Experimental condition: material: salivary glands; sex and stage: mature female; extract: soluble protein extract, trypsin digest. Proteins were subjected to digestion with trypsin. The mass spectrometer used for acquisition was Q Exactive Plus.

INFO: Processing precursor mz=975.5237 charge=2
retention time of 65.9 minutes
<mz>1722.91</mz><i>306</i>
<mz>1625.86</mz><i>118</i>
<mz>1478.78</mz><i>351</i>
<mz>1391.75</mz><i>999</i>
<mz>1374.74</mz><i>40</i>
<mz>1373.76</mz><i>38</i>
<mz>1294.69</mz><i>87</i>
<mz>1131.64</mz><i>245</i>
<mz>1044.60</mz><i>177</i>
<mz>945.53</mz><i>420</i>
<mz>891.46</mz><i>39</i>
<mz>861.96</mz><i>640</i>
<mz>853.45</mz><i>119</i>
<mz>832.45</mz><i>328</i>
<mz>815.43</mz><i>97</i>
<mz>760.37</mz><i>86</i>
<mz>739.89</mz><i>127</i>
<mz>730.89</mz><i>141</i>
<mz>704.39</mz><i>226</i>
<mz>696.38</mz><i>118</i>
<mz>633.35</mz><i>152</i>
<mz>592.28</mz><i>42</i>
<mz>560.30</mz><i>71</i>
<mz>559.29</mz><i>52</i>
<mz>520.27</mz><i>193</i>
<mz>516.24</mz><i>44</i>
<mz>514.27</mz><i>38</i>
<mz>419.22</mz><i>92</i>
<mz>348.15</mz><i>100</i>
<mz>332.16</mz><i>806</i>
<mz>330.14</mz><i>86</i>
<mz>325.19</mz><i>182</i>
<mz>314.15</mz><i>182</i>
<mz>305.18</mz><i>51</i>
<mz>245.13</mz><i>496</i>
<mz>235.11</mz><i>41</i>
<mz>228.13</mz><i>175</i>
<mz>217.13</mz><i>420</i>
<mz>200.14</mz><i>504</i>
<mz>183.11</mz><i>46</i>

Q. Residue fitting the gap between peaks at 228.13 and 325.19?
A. Peak-to-peak difference 97.06; matches proline (P), residue mass 97.05.

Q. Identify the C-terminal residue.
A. Lysine, K.

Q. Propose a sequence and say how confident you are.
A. NLPFSPYSVIQALTNSAK
Conf.: 0.99

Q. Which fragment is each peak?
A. a2 200.14 | PF-CO internal 217.13 | b2 228.13 | FS internal 235.11 | PF internal 245.13 | y3 305.18 | PFS-H2O internal 314.15 | b3 325.19 | SPY-H2O internal 330.14 | PFS internal 332.16 | SPY internal 348.15 | y4 419.22 | y5 520.27 | b5 559.29 | PFSPY internal 592.28 | y6 633.35 | y13 2+ 696.38 | y7 704.39 | y14-H2O 2+ 730.89 | y14 2+ 739.89 | y8-NH3 815.43 | y8 832.45 | y16-NH3 2+ 853.45 | y16 2+ 861.96 | y9 945.53 | y10 1044.60 | y11 1131.64 | y12 1294.69 | y13-NH3 1374.74 | y13 1391.75 | y14 1478.78 | y15 1625.86 | y16 1722.91

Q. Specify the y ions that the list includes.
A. y3, y4, y5, y6, y7, y8, y9, y10, y11, y12, y13, y14, y15 and y16.

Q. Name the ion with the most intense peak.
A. Identity of m/z 1391.75: y13 - the last 13 residues (PYSVIQALTNSAK), charge 1+.